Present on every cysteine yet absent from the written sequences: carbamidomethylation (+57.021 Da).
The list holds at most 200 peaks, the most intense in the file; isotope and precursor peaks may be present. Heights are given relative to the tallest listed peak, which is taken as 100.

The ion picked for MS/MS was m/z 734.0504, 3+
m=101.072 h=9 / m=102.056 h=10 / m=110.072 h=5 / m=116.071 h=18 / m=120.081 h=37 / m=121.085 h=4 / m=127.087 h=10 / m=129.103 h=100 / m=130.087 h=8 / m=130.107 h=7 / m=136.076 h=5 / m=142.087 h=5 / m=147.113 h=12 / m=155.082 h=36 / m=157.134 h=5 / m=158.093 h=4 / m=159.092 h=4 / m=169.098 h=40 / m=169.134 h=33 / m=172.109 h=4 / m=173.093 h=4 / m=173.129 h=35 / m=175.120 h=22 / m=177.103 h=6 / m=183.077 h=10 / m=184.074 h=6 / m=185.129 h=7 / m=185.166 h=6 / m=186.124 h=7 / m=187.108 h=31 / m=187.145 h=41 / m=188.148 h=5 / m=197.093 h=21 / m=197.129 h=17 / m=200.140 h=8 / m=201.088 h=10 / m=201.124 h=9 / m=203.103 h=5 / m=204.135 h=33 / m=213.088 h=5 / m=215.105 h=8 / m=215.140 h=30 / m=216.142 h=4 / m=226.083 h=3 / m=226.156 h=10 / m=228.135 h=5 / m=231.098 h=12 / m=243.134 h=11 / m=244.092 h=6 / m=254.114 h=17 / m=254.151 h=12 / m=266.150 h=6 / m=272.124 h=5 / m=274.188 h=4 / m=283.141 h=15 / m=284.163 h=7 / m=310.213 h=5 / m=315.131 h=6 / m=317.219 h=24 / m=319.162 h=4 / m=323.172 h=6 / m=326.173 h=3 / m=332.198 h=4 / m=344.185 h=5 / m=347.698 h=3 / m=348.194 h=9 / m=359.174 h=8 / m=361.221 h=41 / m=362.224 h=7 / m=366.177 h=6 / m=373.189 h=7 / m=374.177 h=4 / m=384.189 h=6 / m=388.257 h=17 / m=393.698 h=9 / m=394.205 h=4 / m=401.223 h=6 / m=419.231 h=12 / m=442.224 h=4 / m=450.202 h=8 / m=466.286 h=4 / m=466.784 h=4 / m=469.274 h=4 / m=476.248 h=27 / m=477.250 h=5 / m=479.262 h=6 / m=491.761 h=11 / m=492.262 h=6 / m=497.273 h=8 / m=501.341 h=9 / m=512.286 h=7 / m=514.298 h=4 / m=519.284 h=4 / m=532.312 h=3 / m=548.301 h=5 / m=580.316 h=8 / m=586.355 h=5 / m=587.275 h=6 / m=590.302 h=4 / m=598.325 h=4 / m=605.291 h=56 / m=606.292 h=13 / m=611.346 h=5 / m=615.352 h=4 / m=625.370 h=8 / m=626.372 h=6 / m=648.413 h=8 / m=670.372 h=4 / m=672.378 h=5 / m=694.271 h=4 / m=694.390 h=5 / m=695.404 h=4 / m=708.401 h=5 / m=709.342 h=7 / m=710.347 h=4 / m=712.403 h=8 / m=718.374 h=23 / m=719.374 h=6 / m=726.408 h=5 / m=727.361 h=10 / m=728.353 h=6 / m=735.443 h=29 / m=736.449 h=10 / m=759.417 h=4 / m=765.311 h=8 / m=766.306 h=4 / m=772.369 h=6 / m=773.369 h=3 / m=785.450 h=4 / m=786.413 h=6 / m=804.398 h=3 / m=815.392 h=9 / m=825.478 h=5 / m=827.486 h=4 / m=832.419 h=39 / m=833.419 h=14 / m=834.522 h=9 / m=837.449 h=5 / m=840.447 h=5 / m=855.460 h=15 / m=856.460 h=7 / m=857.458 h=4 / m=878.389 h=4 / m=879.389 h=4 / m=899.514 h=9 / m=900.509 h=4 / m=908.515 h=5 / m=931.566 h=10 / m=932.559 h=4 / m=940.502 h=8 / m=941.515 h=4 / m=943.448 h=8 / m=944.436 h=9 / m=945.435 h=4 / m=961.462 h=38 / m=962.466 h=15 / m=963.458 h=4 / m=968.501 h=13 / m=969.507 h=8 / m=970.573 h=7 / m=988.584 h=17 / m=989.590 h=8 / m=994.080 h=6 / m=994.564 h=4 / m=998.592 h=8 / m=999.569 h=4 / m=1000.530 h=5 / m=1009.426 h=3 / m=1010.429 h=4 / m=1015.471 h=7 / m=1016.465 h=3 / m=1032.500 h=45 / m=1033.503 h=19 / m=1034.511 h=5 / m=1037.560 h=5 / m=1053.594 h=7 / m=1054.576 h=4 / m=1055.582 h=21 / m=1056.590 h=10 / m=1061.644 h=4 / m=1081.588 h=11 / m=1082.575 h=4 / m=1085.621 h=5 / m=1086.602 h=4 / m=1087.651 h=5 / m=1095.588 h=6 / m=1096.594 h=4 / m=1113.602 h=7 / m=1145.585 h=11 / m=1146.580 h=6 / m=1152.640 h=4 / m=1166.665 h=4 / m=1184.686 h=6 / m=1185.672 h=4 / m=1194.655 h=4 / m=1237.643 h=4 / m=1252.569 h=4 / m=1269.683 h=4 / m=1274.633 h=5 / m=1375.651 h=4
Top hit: SIKPGQTLTEIAENIEDSVR
Match probability: 99%
Lower-ranked matches: none in contention
Modifications: none
Elemental formula: C93H158N26O35
Precursor error: -4.1 ppm
Source protein: Methionine aminopeptidase 2 (B7H23.090, Q7S7L7)
Position in protein: 139-158
Taxon: Neurospora crassa
Residues the ladder does not order: S1-I2, K3-T7, L8-T9
Fragment matches: 175.120 y1, 274.188 y2, 361.221 y3, 476.248 y4, 605.291 y5, 718.374 y6, 832.419 y7, 961.462 y8, 1032.500 y9, 1145.585 y10, 1274.633 y11, 1000.530 y18 2+, 201.124 b2, 712.403 b7, 1055.582 b10, 158.093 y1-NH3, 172.109 y3-H2O 2+, 587.275 y5-H2O, 815.392 y7-NH3, 943.448 y8-H2O, 944.436 y8-NH3, 1015.471 y9-NH3, 694.390 b7-H2O, 347.698 b7-H2O 2+, 348.194 b7-NH3 2+, 1037.560 b10-H2O, 519.284 b10-H2O 2+, 173.129 a2, 283.141 PGQ internal, 315.131 AEN internal, 326.173 LTE-H2O internal, 344.185 LTE internal, 384.189 PGQT internal, 497.273 PGQTL internal, 598.325 PGQTLT internal, 101.072 immonium Q, 102.056 immonium E, 362.224 y3 13C, 477.250 y4 13C, 606.292 y5 13C, 719.374 y6 13C, 833.419 y7 13C, 945.435 y8-NH3 13C, 962.466 y8 13C, 1033.503 y9 13C, 1034.511 y9 13C2, 1056.590 b10 13C, 1146.580 y10 13C

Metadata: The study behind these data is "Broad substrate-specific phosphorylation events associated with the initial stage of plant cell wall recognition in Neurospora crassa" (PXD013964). This one is from Neurospora crassa. Proteolysis was carried out with trypsin. Instrument = Q Exactive.